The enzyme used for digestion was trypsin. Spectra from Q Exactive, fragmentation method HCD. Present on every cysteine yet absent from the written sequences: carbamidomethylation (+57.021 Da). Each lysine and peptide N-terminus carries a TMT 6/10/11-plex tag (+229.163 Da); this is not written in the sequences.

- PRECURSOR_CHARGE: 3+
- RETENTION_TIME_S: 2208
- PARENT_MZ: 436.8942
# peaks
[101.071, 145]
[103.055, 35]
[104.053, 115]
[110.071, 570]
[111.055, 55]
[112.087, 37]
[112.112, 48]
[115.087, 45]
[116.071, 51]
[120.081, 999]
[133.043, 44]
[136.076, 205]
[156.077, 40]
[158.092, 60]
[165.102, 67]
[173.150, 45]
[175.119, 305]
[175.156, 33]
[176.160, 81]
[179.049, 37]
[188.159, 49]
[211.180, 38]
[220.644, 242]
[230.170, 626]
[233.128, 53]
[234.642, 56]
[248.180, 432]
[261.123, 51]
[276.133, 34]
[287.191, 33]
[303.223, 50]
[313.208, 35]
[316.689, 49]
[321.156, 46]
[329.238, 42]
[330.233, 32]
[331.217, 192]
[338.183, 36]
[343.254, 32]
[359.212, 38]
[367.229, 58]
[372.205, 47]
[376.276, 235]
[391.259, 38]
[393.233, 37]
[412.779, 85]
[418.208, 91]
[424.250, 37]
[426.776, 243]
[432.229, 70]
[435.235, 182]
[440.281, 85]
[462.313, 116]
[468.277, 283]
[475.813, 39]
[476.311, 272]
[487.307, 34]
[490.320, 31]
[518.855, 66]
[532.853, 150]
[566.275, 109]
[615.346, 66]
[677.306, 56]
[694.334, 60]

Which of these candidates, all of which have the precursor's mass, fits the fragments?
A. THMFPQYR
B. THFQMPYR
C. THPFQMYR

B, sequence THFQMPYR. Matched ions (b and y): 5 for A, 10 for B and 5 for C.

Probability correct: 99%
Fragment annotation: 175.119: y1, 338.183: y2, 435.235: y3, 566.275: y4, 694.334: y5, 331.217: b1, 468.277: b2, 234.642: b2^2, 615.346: b3, 372.205: b4^2, 158.092: y1-NH3, 321.156: y2-NH3, 418.208: y3-NH3, 677.306: y5-NH3, 303.223: a1, 440.281: a2, 233.128: internal PY-CO, 261.123: internal PY, 276.133: internal FQ, 101.071: Q immonium, 104.053: M immonium, 110.071: H immonium, 112.087: R-NH3 immonium, 120.081: F immonium, 136.076: Y immonium, 230.170: whole tag